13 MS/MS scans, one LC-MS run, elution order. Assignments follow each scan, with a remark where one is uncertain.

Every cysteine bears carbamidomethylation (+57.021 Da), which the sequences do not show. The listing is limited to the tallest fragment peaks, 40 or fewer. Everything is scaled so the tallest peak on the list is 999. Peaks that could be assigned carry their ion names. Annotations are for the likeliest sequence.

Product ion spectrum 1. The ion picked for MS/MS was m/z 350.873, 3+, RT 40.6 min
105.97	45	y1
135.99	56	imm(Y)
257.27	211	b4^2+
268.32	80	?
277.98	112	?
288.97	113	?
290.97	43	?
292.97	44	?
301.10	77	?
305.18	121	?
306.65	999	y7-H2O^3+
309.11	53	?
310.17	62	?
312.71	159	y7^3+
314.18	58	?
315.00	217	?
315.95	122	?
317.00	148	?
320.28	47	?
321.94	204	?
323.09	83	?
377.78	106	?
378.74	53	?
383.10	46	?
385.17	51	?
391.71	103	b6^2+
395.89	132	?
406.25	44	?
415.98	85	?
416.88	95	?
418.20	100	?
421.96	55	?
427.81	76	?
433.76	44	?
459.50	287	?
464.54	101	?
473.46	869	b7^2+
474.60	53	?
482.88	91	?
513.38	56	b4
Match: DRKLRIYS - fair, 65%

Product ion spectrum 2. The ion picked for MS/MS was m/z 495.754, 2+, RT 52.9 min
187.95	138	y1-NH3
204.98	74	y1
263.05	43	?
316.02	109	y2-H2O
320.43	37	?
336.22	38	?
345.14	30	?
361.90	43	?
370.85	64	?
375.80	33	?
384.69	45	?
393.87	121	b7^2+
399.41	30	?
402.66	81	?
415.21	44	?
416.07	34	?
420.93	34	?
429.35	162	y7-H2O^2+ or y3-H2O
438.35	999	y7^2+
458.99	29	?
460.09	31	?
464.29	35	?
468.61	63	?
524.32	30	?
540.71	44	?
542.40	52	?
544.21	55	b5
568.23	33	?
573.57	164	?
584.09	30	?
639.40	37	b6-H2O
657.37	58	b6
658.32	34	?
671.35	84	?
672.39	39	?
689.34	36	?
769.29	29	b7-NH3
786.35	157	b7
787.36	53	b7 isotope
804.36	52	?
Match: DGSRKLEW - good, 90%
Chemical formula: C43H67N13O14 | Bonds covered: 4 of 7 | Organism: Schizosaccharomyces pombe

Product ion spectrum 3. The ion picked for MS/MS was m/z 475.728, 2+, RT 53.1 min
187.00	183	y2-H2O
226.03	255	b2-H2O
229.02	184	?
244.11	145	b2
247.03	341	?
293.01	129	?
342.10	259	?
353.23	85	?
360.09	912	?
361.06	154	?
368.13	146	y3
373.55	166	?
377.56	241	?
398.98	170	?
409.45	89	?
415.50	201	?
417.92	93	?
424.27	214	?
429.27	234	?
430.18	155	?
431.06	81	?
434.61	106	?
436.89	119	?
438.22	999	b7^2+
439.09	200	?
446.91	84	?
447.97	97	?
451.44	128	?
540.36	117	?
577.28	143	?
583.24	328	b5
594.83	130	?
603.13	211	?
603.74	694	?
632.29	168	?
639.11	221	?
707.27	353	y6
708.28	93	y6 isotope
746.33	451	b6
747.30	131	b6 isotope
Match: DKPELYEG - good, 90%
Chemical formula: C42H63N9O16 | Bonds covered: 4 of 7 | Organism: Schizosaccharomyces pombe

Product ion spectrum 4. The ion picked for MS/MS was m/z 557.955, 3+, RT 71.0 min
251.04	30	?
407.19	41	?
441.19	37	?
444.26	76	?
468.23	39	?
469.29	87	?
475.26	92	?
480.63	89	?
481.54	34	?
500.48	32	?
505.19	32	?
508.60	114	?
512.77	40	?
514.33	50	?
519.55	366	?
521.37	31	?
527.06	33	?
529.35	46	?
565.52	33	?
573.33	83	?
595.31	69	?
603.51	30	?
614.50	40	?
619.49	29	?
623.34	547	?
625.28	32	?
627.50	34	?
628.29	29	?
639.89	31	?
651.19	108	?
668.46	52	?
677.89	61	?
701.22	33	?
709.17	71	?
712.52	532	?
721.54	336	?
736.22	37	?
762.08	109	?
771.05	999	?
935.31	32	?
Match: no confident match

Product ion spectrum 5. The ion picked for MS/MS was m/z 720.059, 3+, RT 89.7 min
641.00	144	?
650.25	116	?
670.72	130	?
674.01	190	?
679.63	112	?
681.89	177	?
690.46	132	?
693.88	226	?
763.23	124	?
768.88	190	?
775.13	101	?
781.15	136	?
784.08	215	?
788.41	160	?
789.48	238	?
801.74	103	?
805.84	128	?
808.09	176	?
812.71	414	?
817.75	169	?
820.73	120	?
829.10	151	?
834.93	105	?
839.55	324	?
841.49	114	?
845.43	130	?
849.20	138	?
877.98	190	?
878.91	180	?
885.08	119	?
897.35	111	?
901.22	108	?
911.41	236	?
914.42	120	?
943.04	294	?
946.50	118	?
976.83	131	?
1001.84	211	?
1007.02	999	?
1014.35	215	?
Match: unassigned

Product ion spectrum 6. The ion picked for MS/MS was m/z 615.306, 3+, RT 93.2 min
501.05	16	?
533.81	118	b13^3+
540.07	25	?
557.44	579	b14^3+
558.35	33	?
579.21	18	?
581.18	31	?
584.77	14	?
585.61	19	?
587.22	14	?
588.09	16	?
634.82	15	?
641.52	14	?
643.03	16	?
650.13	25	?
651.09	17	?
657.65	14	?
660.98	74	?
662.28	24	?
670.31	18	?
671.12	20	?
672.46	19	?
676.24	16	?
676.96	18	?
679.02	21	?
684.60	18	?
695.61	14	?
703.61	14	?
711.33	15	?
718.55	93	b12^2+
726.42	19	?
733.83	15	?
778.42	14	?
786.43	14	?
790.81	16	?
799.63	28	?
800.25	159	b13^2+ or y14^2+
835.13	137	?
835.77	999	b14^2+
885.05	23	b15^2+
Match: DEFFRVKGVPEMYAVG - firm, 98%
Chemical formula: C85H126N20O24S | Bonds covered: 4 of 15 | Organism: Schizosaccharomyces pombe

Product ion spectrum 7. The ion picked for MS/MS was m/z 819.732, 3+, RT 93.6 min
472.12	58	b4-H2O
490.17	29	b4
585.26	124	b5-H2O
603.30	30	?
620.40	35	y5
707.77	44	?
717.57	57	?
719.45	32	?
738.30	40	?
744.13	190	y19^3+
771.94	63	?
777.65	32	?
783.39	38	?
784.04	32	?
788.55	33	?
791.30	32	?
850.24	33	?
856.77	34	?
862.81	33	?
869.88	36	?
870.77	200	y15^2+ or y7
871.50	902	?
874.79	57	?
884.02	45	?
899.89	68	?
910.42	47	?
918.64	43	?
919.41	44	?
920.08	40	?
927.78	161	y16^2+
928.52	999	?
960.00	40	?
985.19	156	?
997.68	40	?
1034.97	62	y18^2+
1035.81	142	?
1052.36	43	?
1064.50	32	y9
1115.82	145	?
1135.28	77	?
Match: DICTINPPYVYGPPIHPMKNM - good, 90%
Chemical formula: C111H169N27O30S3 | Bonds covered: 6 of 20 | Organism: Schizosaccharomyces pombe

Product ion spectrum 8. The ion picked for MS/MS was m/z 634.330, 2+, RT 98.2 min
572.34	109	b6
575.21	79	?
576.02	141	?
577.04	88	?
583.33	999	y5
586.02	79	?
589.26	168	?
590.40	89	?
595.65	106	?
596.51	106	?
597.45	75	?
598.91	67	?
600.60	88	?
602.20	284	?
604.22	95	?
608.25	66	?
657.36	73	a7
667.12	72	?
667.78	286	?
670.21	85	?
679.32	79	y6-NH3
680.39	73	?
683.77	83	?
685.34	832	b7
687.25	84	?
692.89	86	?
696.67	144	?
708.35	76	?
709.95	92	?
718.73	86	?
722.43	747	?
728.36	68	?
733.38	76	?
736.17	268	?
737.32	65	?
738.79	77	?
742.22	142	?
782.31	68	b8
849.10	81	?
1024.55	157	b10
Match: DGSIQAIPEIPQ - fair, 75%

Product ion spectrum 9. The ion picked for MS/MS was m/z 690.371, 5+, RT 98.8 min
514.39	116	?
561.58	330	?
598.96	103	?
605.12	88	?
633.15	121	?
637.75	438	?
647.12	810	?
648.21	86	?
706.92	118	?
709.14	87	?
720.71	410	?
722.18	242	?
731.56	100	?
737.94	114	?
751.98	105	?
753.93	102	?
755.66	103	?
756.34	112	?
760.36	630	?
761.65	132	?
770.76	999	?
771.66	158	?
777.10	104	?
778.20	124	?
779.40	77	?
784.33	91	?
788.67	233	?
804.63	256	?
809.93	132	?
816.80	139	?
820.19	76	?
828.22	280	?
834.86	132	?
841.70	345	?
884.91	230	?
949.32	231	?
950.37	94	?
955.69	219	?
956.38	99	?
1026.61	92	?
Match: no peptide assigned

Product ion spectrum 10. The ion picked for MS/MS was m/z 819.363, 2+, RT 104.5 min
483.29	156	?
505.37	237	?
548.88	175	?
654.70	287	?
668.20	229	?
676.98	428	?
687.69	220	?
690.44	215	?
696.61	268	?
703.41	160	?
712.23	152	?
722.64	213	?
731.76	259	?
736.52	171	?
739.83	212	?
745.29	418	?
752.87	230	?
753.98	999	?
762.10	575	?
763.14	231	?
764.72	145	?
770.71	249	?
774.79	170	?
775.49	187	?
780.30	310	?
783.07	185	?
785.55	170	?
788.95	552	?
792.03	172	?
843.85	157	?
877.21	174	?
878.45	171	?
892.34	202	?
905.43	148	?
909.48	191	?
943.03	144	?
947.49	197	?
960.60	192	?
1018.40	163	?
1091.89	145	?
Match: none found

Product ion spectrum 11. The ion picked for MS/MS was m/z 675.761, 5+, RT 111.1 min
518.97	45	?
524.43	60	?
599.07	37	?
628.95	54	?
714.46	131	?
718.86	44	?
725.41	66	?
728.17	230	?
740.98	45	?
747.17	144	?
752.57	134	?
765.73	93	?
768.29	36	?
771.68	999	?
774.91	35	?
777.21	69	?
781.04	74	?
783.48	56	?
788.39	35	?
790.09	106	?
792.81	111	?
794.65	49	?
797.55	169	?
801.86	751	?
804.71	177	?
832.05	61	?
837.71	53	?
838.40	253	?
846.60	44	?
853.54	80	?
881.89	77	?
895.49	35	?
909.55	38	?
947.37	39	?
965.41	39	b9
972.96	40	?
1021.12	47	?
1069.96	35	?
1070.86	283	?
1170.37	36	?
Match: TKDAESTMTVGTYLAQRLVEIGIKNHFVVPG - tentative, 60%

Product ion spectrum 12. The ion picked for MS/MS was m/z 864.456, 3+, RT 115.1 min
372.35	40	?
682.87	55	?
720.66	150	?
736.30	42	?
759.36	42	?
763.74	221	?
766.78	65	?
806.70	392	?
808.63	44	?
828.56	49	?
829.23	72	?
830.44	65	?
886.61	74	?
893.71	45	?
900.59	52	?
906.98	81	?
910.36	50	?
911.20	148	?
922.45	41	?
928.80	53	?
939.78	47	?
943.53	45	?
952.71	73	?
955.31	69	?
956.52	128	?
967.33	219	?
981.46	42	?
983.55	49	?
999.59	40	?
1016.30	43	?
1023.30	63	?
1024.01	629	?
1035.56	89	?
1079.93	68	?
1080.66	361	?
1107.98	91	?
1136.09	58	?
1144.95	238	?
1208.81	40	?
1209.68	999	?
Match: unidentified

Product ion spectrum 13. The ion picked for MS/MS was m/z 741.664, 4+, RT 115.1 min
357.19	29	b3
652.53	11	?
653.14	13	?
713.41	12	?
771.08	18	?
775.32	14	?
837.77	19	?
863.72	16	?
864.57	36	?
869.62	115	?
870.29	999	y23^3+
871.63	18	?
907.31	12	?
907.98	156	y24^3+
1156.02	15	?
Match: DKIPSLPALERSLVIYISERKFGQGF - tentative, 60%

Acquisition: Sample organism: Schizosaccharomyces pombe OY26. The study compares proteases alternative to trypsin (elastase, AspN, GluC, chymotrypsin, proteinase K), alone or in sequential digestion with trypsin, for protein identification and sequence coverage in fission yeast whole cell lysates. The runs deposited here are replicate digests of one lysate with AspN or GluC. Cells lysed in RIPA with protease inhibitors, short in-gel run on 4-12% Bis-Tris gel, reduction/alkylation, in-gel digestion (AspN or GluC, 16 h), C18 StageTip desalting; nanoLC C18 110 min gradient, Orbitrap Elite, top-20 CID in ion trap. Conditions of this sample: strain: oy26; material: whole cell lysate; extract: in-gel digest with AspN. Enzyme used for proteolysis: Asp-N. Instrument and fragmentation method: LTQ Orbitrap Elite, CID. MS2 resolution: low (0.5 m/z tolerance).